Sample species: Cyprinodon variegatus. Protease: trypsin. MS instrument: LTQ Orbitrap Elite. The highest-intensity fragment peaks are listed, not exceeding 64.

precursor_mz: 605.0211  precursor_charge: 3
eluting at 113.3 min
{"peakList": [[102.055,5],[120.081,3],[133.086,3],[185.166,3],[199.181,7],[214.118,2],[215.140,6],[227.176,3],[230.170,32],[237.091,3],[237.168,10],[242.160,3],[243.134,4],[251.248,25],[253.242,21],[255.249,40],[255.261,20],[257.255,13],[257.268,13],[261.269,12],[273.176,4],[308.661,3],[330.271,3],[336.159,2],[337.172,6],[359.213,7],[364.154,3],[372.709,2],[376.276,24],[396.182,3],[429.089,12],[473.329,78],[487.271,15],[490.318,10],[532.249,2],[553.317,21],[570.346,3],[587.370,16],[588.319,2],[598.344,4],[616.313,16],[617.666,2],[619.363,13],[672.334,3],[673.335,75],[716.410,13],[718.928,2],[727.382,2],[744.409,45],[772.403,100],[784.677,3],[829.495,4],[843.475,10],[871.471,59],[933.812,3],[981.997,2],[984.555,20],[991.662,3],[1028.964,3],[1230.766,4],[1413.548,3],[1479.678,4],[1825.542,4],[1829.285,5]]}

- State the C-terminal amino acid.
  Lysine, written K.

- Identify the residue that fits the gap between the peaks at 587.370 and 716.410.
  They sit 129.040 apart, and that matches glutamate (E) (residue mass 129.043).

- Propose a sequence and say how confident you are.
  (+229.16)-EQEGVVLLENPK(+229.16)
ID confidence: 99%

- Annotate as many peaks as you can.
  y1 +K(+229.16) 376.276; y2 +P 473.329; y2++ 237.168; y3 +N 587.370; y4 +E 716.410; y5 +L 829.495; b1 +(+229.16)-E 359.213; b2 +Q 487.271; b3 +E 616.313; b4 +G 673.335; b5 +V 772.403; b6 +V 871.471; b7 +L 984.555; y3-NH3 570.346; a3 588.319; a5 744.409; a6 843.475; internal LL-CO 199.181; internal LE-CO 215.140; internal LL 227.176; internal LE 243.134; imm E 102.055; tag ion 230.170